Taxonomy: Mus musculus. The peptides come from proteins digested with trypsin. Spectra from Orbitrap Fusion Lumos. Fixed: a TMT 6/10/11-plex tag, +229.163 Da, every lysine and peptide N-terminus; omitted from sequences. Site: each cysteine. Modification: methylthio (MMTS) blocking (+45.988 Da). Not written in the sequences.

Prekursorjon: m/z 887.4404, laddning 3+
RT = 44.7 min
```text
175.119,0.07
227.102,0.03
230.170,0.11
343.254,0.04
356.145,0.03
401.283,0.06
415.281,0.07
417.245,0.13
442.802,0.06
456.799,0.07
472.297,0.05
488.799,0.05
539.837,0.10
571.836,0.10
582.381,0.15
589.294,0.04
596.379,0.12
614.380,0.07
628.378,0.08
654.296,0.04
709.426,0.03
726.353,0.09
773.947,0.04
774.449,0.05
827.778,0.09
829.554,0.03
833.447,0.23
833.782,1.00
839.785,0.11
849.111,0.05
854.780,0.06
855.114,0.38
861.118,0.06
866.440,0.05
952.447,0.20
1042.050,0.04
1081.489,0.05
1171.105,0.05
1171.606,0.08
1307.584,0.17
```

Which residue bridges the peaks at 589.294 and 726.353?
The residue mass of histidine (H) is 137.059, which matches the gap of 137.059.

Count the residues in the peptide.
18 residues in total.

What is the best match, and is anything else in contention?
{"LEKM[Oxidation]PS[Phospho]IPEEPEHGDLER": "high"}

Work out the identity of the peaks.
y1 175.12
y3 417.25
y5 589.29
y6 726.35
y8 952.45
y9 1081.49
y11 1307.58
y11^2 654.30
b1 343.25
b2 472.30
b3 829.55
b3^2 415.28
b4^2 488.80
b6-H3PO4^2 571.84
b7-H3PO4^2 628.38
p-H3PO4^3 854.78
int. PEE 356.15
cleaved tag 230.17

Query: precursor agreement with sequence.
The expected m/z is 887.4396, making the error +0.9 ppm.

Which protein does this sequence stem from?
Striated muscle-specific serine/threonine-protein kinase (Speg, Q62407), residues 1172 to 1189.

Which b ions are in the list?
b1, b2, b3 and b4.

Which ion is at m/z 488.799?
For m/z 488.799, the assignment is b4^2: the first 4 residues (LEKM), charge 2+.